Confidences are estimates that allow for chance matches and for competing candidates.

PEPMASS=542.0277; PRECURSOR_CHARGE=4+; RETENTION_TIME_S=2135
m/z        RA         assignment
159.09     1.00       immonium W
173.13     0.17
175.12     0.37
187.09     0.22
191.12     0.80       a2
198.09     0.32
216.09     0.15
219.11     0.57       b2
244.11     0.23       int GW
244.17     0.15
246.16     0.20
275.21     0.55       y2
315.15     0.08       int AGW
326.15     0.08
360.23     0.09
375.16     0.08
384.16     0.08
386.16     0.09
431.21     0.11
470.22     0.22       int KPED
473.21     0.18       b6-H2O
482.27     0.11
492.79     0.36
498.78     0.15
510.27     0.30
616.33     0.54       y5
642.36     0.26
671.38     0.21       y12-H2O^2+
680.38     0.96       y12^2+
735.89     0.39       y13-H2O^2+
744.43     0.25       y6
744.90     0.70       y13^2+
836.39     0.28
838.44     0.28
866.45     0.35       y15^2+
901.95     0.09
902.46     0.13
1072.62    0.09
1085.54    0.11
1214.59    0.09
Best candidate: FAGSAGWEGTESLKKPEDKK
Conf.: high
Runners-up: nothing close
Mods: none | Elemental formula: C96H149N25O32 | Calculated mass: 2164.0800 Da | Precursor error: +0.8 ppm | Matched intensity: 62% | Bonds covered: 7 of 19 | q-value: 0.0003 | Protein match: Protein Red (Ik, Q9Z1M8) | Neutral mass: 2164.082 Da | Order taken from the database: F1-A2, G3-A5, G6-W7, G9-K14, P16-D18

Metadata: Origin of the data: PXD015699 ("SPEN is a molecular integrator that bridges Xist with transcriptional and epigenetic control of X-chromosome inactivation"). This one is from Mus musculus. The sample: material: nuclear extract; extract: GFP-trap immunoprecipitate. The proteins underwent trypsin digestion. The peptide ions were fragmented by HCD; the mass spectrometer was Q Exactive HF-X.